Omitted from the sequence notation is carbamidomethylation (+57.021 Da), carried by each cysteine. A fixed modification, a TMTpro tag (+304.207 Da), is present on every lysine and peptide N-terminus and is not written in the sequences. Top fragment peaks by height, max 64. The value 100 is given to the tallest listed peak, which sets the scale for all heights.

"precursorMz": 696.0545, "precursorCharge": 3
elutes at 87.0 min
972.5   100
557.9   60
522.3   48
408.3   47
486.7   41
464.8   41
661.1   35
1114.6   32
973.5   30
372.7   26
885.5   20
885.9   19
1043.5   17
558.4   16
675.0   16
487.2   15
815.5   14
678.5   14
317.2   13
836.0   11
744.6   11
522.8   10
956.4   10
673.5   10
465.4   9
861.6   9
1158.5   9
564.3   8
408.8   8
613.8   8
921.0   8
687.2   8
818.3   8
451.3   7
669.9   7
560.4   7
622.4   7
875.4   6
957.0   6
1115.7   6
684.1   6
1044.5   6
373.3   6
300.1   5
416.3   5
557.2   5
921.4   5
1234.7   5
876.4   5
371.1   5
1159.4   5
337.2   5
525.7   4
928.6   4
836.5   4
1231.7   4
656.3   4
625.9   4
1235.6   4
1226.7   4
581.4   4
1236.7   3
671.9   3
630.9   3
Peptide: AALLAALDAPGSEDAVAAR [confident, 99%]
Modified residues: only the fixed ones; Theoretical neutral mass: 2085.1391 Da; Explained intensity: 70%; Bonds covered: 14 of 18; Protein match: CAIB/BAIF family protein (KY5_1733, A0A291Q4T8); Position in protein: 129-147; Protein's organism: Streptomyces formicae; Observed mass: 2085.142 Da
Matched peaks: {"y(3)-17": 300.1, "y(3)": 317.2, "b(5)(2+)": 372.7, "b(6)(2+)": 408.3, "y(4)": 416.3, "b(7)(2+)": 464.8, "y(10)(2+)": 486.7, "y(11)(2+)": 522.3, "b(9)(2+)": 557.9, "b(3)": 560.4, "b(11)-18(2+)": 625.9, "y(14)(2+)": 671.9, "b(4)": 673.5, "b(12)(2+)": 678.5, "b(5)": 744.6, "b(6)": 815.5, "y(8)": 818.3, "b(15)(2+)": 836.0, "y(9)": 875.4, "b(16)(2+)": 885.5, "b(17)(2+)": 921.0, "b(7)": 928.6, "b(18)(2+)": 956.4, "y(10)": 972.5, "y(10)+i": 973.5, "y(11) or b(8)": 1043.5, "b(9)": 1114.6, "b(9)+i": 1115.7, "y(12)": 1158.5, "y(12)+i": 1159.4}

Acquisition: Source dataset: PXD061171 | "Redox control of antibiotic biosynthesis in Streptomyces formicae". Derived from Streptomyces formicae. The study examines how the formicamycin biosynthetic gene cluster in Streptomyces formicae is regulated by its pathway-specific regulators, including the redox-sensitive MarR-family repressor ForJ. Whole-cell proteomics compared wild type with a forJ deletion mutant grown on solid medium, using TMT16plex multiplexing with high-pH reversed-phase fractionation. Conditions of this sample: material: whole-cell biomass; medium: SFM agar; time: 5 days growth. Enzyme used for proteolysis: trypsin. MS2 spectra: CID, acquired on Orbitrap Eclipse. Fragments were measured at unit resolution, so match them within 0.5 m/z.